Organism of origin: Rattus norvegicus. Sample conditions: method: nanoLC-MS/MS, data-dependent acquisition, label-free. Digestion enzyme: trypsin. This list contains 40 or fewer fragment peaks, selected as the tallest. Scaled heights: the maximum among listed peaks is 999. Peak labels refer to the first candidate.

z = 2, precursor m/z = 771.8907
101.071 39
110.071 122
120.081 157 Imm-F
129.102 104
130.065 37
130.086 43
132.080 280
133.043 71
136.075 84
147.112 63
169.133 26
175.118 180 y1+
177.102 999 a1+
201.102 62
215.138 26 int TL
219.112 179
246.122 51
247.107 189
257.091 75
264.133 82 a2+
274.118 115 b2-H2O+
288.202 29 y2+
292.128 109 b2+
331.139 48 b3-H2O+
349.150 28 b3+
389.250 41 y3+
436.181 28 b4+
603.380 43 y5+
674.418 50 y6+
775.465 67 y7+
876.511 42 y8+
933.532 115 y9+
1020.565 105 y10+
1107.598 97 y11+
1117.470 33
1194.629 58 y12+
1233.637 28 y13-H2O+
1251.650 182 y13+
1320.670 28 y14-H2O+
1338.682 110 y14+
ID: [+57.0215]-FSGSSSGTTATLTIR (moderate, 80%)
Observed mass: 1541.767 Da